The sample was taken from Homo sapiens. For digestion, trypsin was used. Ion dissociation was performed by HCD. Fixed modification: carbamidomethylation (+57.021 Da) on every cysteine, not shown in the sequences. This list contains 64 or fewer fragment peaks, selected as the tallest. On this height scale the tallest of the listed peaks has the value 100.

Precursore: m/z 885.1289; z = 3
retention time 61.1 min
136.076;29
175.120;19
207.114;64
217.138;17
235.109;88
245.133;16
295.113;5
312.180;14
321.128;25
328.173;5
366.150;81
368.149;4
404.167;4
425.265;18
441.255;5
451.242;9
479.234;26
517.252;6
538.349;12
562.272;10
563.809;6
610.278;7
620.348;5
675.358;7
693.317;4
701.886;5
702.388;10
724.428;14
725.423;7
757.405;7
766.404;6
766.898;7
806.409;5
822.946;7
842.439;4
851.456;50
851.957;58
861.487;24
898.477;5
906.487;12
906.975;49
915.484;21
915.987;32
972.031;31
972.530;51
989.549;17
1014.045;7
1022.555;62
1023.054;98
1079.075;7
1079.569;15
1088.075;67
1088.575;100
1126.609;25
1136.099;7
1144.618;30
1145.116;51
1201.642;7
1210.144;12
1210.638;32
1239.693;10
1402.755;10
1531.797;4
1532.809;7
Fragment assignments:
* 175.120 = y1
* 312.180 = y2
* 425.265 = y3
* 538.349 = y4
* 724.428 = y5
* 861.487 = y6
* 989.549 = y7
* 1126.609 = y8
* 563.809 = y8^2+
* 1239.693 = y9
* 620.348 = y9^2+
* 1402.755 = y10
* 701.886 = y10^2+
* 1531.797 = y11
* 766.404 = y11^2+
* 822.946 = y12^2+
* 851.456 = y13^2+
* 915.484 = y14^2+
* 972.031 = y15^2+
* 1022.555 = y16^2+
* 1088.075 = y17^2+
* 1144.618 = y18^2+
* 1210.144 = y19^2+
* 235.109 = b2
* 366.150 = b3
* 479.234 = b4
* 610.278 = b5
* 972.530 = y7-NH3
* 757.405 = y11-H2O^2+
* 906.487 = y14-H2O^2+
* 906.975 = y14-NH3^2+
* 1014.045 = y16-NH3^2+
* 1079.075 = y17-H2O^2+
* 1079.569 = y17-NH3^2+
* 1136.099 = y18-NH3^2+
* 693.317 = b6-H2O
* 207.114 = a2
* 451.242 = a4
* 217.138 = internal-ML-CO
* 245.133 = internal-ML
* 295.113 = internal-YM
* 136.076 = imm(Y)
* 851.957 = y13^2+ isotope
* 915.987 = y14^2+ isotope
* 1023.054 = y16^2+ isotope
* 1088.575 = y17^2+ isotope
* 1145.116 = y18^2+ isotope
* 1210.638 = y19^2+ isotope
* 1532.809 = y11 isotope
Leading candidate: AYMLMTLQGLEYLHQHWILHR (prob. 0.99)
PTMs: none
Calculated monoisotopic mass: 2652.3457 Da
Mass error: +7.2 ppm
Protein: Cyclin-dependent kinase 7 (CDK7, P50613)
Position in protein: 116-136
Neutral mass: 2652.365 Da
Order not shown by the fragments: A1-Y2